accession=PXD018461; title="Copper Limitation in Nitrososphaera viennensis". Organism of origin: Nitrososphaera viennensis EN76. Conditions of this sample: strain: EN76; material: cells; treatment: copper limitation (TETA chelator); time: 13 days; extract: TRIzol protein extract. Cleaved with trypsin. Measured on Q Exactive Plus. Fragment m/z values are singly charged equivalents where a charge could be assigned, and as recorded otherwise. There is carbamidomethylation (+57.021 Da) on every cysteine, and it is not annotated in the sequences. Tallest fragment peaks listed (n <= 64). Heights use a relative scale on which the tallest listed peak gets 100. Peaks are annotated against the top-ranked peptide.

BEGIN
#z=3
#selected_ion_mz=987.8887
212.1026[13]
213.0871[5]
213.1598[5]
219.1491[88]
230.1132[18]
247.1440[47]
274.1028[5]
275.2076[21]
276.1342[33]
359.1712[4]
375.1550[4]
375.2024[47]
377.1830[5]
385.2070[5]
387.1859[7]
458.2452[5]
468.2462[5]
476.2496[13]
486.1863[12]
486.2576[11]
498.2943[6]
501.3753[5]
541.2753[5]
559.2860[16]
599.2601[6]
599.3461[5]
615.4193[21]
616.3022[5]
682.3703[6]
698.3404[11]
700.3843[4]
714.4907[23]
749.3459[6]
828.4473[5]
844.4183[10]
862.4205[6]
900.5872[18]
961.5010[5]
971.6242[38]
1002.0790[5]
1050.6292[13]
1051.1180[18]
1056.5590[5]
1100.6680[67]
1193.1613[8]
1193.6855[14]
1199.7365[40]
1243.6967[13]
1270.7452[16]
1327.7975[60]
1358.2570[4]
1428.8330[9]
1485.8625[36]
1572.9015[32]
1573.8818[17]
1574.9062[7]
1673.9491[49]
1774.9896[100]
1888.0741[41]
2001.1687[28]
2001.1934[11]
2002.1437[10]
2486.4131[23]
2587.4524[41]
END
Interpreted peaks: 212.1026 is int. QT-H2O; 213.1598 is int. IV; 219.1491 is a2; 230.1132 is int. QT; 247.1440 is b2; 274.1028 is int. TGD; 275.2076 is y2; 276.1342 is int. FQ; 359.1712 is int. FQT-H2O; 375.2024 is b3; 377.1830 is int. FQT; 385.2070 is int. GDIV; 387.1859 is int. TGDI; 476.2496 is b4; 501.3753 is y4; 559.2860 is b5-H2O; 615.4193 is y5; 616.3022 is b6-H2O; 714.4907 is y6; 749.3459 is b7; 844.4183 is b8-H2O; 900.5872 is y8; 961.5010 is b9; 971.6242 is y9; 1100.6680 is y10; 1199.7365 is y11; 1243.6967 is y25++; 1327.7975 is y13; 1358.2570 is y27++; 1428.8330 is y14; 1485.8625 is y15; 1572.9015 is y16; 1673.9491 is y17; 1774.9896 is y18; 1888.0741 is y19; 2001.1687 is y20; 2486.4131 is y25; 2587.4524 is y26
ID: VFQTTGDIVLLTTSGTGAVEASVVNLIKK [0.99]
Modifications: none
Formula: C132H225N33O43
Precursor mass error: +0.3 ppm
Bond coverage: 20 of 28
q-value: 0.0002
Taxon: Nitrososphaera viennensis
Order not shown by the fragments: V1-F2, T5-D7, I8-V9, G17-A18, S22-V23